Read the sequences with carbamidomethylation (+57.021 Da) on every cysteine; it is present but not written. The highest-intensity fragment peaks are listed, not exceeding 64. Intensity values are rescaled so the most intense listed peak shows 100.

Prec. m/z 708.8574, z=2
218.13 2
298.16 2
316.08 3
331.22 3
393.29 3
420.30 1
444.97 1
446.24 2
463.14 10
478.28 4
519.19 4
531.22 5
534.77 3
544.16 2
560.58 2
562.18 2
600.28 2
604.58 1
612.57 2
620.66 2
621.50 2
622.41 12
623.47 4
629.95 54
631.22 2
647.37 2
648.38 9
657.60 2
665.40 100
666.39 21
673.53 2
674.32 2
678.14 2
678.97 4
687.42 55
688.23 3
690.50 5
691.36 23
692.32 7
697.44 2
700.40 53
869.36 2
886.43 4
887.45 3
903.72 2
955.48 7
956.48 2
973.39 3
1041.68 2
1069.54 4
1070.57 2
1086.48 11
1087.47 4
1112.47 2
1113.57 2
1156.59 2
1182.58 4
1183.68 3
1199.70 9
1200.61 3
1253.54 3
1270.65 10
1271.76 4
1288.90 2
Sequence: [+43.0058]-DAQRENESLLAK [0.80] or other [0.20]
Peaks accounted for:
218.13 2 unassigned
298.16 2 unassigned
316.08 3 unassigned
331.22 3 y_3
393.29 3 unassigned
420.30 1 unassigned
444.97 1 unassigned
446.24 2 unassigned
463.14 10 unassigned
478.28 4 unassigned
519.19 4 unassigned
531.22 5 unassigned
534.77 3 unassigned
544.16 2 unassigned
560.58 2 unassigned
562.18 2 unassigned
600.28 2 unassigned
604.58 1 unassigned
612.57 2 unassigned
620.66 2 unassigned
621.50 2 unassigned
622.41 12 unassigned
623.47 4 unassigned
629.95 54 y_11 2+
631.22 2 unassigned
647.37 2 unassigned
648.38 9 unassigned
657.60 2 unassigned
665.40 100 unassigned
666.39 21 unassigned
673.53 2 unassigned
674.32 2 unassigned
678.14 2 unassigned
678.97 4 unassigned
687.42 55 unassigned
688.23 3 unassigned
690.50 5 unassigned
691.36 23 unassigned
692.32 7 unassigned
697.44 2 unassigned
700.40 53 unassigned
869.36 2 unassigned
886.43 4 b_7
887.45 3 b_7 iso1
903.72 2 unassigned
955.48 7 b_8-H2O
956.48 2 unassigned
973.39 3 b_8
1041.68 2 y_9-H2O
1069.54 4 b_9-NH3
1070.57 2 b_9-NH3 iso1
1086.48 11 b_9
1087.47 4 b_9 iso1
1112.47 2 unassigned
1113.57 2 unassigned
1156.59 2 unassigned
1182.58 4 b_10-NH3
1183.68 3 b_10-NH3 iso1
1199.70 9 b_10
1200.61 3 b_10 iso1
1253.54 3 b_11-NH3
1270.65 10 b_11
1271.76 4 b_11 iso1
1288.90 2 unassigned

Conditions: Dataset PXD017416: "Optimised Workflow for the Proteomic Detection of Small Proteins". The biological source of the sample is Bacillus subtilis subsp. subtilis str. 168. The sample: strain: 168 trp+; material: cells; extract: Lys-C digest; method: LTQ Orbitrap Elite, CID. Spectra were acquired by CID fragmentation. Expect fragment mass errors of up to 0.5 m/z.